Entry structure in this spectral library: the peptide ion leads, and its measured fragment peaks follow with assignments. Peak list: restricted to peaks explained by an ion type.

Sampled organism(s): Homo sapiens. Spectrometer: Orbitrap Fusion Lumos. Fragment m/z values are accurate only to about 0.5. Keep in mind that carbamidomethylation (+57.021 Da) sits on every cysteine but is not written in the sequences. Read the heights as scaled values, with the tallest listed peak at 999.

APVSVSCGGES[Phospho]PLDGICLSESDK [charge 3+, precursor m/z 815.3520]
129.2 351 y1-H2O
141.2 206 a2
147.1 199 y1
169.1 412 b2
175.2 264 y3^2
268.2 260 b3
337.2 197 b4-H2O
349.2 230 y3
355.2 235 b4
426.3 188 a5
436.3 242 b5-H2O
478.4 191 y4
556.4 234 b11^2
565.3 424 y5
660.3 222 y6-H2O
667.6 294 y12^2
670.1 369 b14-H3PO4^2
678.4 332 y6
701.5 279 b7
782.7 601 prec-H3PO4^3
797.4 256 b9-H2O
838.4 999 y7
839.5 332 y7 iso1
1008.6 443 y9
1009.6 290 y9 iso1
1013.5 480 b11-H3PO4
1123.6 588 y10
1124.7 446 y10 iso1
Certainty: 0.90
Not ruled out: APVSVS[Phospho]CGGESPLDGICLSESDK (0.05)